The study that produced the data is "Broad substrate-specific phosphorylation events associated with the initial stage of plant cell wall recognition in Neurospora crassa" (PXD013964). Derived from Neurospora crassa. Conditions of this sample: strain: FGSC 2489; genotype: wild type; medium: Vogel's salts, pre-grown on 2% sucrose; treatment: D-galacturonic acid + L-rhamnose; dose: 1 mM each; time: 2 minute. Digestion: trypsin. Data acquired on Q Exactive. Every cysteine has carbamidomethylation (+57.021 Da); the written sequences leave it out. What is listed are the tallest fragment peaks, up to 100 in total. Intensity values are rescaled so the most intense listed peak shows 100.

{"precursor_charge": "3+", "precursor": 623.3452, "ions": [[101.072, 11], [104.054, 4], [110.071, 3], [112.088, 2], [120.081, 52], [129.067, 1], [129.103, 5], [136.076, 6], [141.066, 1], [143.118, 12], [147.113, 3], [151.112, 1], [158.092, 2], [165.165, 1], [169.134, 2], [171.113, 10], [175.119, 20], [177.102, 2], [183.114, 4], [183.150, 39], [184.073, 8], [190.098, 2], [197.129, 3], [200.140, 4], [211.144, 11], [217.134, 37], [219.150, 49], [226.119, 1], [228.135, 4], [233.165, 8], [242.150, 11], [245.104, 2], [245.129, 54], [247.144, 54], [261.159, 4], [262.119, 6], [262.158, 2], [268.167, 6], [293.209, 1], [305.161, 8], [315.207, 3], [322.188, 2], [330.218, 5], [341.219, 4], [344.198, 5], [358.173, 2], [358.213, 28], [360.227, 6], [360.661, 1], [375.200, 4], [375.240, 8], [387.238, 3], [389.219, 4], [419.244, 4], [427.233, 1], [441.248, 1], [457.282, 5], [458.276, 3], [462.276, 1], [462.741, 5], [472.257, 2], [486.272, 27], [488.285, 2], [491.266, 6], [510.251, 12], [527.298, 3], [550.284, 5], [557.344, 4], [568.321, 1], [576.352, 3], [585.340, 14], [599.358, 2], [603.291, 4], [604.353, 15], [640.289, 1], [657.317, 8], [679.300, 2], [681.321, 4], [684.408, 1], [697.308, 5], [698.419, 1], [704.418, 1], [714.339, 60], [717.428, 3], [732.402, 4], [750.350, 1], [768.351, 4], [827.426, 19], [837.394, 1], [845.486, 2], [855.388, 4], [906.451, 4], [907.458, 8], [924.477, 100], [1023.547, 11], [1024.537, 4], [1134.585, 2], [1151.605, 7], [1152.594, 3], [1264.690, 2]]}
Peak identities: 175.119 = y1 | 322.188 = y2 | 510.251 = y4 | 657.317 = y5 | 714.339 = y6 | 827.426 = y7 | 924.477 = y8 | 462.741 = y8++ | 1023.547 = y9 | 1151.605 = y10 | 1264.690 = y11 | 247.144 = b2 | 360.227 = b3 | 457.282 = b4 | 604.353 = b5 | 717.428 = b6 | 845.486 = b7 | 158.092 = y1-NH3 | 305.161 = y2-NH3 | 640.289 = y5-NH3 | 697.308 = y6-NH3 | 907.458 = y8-NH3 | 1134.585 = y10-NH3 | 219.150 = a2 | 576.352 = a5 | 143.118 = internal IG-CO | 169.134 = internal VP-CO | 171.113 = internal IG | 183.150 = internal IP-CO | 197.129 = internal VP | 200.140 = internal QV-CO | 211.144 = internal IP | 217.134 = internal PF-CO | 228.135 = internal QV | 233.165 = internal FI-CO | 242.150 = internal IQ | 245.129 = internal PF | 261.159 = internal FI | 262.119 = internal GFG | 268.167 = internal PIG | 341.219 = internal IQV | 358.213 = internal FIP | 375.200 = internal IGFG | 389.219 = internal FIQ | 472.257 = internal PIGFG | 486.272 = internal PFIQ | 488.285 = internal FIQV | 585.340 = internal PFIQV | 101.072 = imm Q | 104.054 = imm M | 112.088 = imm R-NH3 | 120.081 = imm F
Putative peptide: VFIPFIQVPIGFGMFR (prob. 0.99)
Error: -4.3 ppm | Share of listed intensity explained: 84% | Protein's organism: Neurospora crassa | Precursor neutral mass: 1867.014 Da